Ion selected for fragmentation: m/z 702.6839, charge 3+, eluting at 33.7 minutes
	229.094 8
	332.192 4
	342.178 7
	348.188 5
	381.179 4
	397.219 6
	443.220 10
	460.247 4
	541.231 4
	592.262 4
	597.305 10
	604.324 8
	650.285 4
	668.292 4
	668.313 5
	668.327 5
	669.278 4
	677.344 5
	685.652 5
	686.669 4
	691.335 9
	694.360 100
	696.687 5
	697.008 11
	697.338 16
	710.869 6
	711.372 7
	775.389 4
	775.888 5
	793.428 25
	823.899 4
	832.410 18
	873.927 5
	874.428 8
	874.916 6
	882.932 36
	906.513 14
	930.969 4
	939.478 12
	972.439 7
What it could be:
- NNLTNQDVDWLVPHQANK: 99%
PTMs: none
Elemental formula: C91H140N28O30
Theoretical neutral mass: 2105.0290 Da
Matched intensity: 81%
Bond coverage: 11 of 17
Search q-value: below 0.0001
Source protein: Beta-ketoacyl-[acyl-carrier-protein] synthase III (fabH, A0ABY0M2P7)
Protein positions: 243-260
Observed mass: 2105.030 Da
Stretches of unproven order: D7-W10, A16-K18
Fragment ions:
	229.094 8 = b2
	332.192 4 = y3
	342.178 7 = b3
	348.188 5 = unknown
	381.179 4 = unknown
	397.219 6 = y7 2+
	443.220 10 = b4
	460.247 4 = y4
	541.231 4 = unknown
	592.262 4 = unknown
	597.305 10 = y5
	604.324 8 = unknown
	650.285 4 = unknown
	668.292 4 = b6-NH3
	668.313 5 = unknown
	668.327 5 = unknown
	669.278 4 = unknown
	677.344 5 = y6-NH3
	685.652 5 = unknown
	686.669 4 = unknown
	691.335 9 = unknown
	694.360 100 = y6
	696.687 5 = parent-H2O 3+
	697.008 11 = parent-NH3 3+
	697.338 16 = parent-NH3 3+ isotope
	710.869 6 = unknown
	711.372 7 = y12 2+
	775.389 4 = y13 2+
	775.888 5 = y13 2+ isotope
	793.428 25 = y7
	823.899 4 = b14 2+
	832.410 18 = y14 2+
	873.927 5 = y15-H2O 2+
	874.428 8 = y15-NH3 2+
	874.916 6 = unknown
	882.932 36 = y15 2+
	906.513 14 = y8
	930.969 4 = y16-NH3 2+
	939.478 12 = y16 2+
	972.439 7 = unknown

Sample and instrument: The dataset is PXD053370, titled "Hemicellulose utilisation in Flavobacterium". This sample is of Flavobacterium sp. F52 origin. Sample conditions: material: whole cells; medium: minimal A medium with glucose. The peptides result from digestion with trypsin. Measured on Orbitrap Fusion.